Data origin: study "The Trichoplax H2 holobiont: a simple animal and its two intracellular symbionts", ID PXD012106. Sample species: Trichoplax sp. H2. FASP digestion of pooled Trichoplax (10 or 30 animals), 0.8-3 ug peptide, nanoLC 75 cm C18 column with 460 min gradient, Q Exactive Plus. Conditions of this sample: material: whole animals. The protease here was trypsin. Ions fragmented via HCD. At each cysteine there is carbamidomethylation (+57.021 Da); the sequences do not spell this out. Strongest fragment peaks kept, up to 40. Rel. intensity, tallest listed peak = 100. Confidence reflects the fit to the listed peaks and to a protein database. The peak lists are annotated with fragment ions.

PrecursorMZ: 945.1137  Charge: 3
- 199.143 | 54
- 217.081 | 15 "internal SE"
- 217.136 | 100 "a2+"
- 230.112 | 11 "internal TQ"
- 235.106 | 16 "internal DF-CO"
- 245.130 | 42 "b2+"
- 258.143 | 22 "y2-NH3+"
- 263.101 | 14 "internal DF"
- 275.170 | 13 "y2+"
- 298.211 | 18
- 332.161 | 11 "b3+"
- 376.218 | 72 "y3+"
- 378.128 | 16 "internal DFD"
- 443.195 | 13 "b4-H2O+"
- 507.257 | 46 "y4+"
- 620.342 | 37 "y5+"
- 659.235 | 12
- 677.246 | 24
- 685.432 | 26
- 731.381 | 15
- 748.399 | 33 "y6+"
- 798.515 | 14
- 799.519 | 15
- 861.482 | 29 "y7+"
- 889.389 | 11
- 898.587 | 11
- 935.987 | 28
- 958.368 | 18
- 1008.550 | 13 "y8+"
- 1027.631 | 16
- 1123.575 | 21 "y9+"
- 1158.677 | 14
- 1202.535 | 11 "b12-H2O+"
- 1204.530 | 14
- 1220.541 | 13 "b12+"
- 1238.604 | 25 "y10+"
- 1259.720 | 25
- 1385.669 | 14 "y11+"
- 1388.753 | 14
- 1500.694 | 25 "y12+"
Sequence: MLSEVDKDGSGTIDFDDFLQLMTQK - 99%
PTMs: none; Calculated monoisotopic mass: 2832.3198 Da; Intensity explained: 65%; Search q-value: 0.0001; Protein: EF-hand domain-containing protein (TRIADDRAFT_25393, B3RXF5); Position in protein: 57-81; Precursor neutral mass: 2832.319 Da